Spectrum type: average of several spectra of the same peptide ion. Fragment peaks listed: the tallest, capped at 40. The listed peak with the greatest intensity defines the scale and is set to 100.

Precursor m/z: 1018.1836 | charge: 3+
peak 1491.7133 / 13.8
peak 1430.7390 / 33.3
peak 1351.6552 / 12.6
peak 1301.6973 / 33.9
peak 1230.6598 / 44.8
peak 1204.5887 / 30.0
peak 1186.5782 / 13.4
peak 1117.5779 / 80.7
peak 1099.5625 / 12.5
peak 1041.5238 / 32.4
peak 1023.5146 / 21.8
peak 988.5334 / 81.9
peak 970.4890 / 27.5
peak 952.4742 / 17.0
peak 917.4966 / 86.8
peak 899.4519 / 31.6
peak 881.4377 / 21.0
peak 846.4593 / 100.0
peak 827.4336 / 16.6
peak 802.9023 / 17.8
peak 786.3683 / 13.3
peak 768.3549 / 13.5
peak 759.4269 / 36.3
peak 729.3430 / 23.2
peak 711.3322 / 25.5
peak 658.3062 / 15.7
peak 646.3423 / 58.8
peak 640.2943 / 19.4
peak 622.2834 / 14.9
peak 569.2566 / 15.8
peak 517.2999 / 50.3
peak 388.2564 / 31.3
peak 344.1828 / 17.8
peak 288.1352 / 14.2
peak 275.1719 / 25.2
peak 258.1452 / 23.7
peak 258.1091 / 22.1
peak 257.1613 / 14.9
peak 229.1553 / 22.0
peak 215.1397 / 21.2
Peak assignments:
275.17,y2 +QK
388.26,y3 +L
517.30,y4 +E
646.34,y5 +E
759.43,y6 +I
846.46,y7 +S
917.50,y8 +A
988.53,y9 +A
1117.58,y10 +E
1230.66,y11 +L
1301.70,y12 +A
1430.74,y13 +E
658.31,b7
729.34,b8 +A
786.37,b9 +G
899.45,b10 +L
970.49,b11 +A
1041.52,b12 +A
1204.59,b13 +Y
1351.66,b14 +F
257.16,y2-H2O
1099.56,y10-H2O
569.26,b6-H2O
640.29,b7-H2O
711.33,b8-H2O
768.35,b9-H2O
881.44,b10-H2O
952.47,b11-H2O
1023.51,b12-H2O
1186.58,b13-H2O
1491.71,b16-H2O
258.15,a3
215.14,internal-TL
258.11,internal-GEA
344.18,internal-TLE
Top candidate: EVGEATAAGLAAYFGTLEALEAASIEELQK
Chance of being right: 99%
Other possibilities: -
Bonds covered: 20 of 29
Protein: DNA ligase (ligA, P15042)
Taxon: Escherichia coli
Residues whose order the peaks leave open: E1-A7, G15-L17, Q29-K30

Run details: Sample source (organism): Escherichia coli. The technique used to fragment the peptides was HCD.